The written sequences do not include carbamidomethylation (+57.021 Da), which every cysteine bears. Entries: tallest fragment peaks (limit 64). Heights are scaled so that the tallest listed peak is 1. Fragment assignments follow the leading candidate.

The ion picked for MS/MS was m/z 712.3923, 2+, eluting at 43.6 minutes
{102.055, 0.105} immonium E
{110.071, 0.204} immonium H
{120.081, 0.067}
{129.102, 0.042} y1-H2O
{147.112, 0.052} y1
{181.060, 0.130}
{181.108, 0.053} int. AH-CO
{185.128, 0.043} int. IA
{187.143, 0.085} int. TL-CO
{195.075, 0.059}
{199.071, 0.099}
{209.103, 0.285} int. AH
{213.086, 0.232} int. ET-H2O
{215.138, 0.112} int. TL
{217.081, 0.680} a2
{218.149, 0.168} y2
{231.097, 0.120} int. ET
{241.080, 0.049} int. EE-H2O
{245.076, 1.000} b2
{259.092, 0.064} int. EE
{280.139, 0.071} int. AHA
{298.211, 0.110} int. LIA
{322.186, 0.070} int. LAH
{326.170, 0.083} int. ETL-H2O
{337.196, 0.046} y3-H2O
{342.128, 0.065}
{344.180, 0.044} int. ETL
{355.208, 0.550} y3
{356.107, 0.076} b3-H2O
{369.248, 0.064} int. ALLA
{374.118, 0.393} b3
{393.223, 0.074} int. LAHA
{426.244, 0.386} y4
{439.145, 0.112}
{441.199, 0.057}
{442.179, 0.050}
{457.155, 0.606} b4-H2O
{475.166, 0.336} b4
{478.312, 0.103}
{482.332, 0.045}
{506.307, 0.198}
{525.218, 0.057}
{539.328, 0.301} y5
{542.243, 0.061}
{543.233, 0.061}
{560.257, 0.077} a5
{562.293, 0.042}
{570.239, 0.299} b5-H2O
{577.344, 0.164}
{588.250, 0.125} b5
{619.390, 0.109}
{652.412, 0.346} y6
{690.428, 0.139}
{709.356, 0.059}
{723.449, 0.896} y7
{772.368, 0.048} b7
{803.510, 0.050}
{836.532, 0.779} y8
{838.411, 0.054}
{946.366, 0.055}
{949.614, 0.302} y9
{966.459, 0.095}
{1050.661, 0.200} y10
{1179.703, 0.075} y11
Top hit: DEETLIALLAHAK (0.99)
Modifications: none
Molecular formula: C63H106N16O21
Theoretical neutral mass: 1422.7718 Da
Precursor mass error: -1.3 ppm
Matched intensity: 83%
Backbone bonds with an ion: 11 of 12
From protein: Peptidyl-tRNA hydrolase 2, mitochondrial (PTRH2, Q9Y3E5)
Organism: Homo sapiens

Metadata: The sample material stems from Homo sapiens. Conditions of this sample: run type: fraction series; strain: MHCC97H; material: cells; health: hepatocellular carcinoma; method: Q Exactive, data-dependent LC-MS/MS. Fragmentation technique: HCD.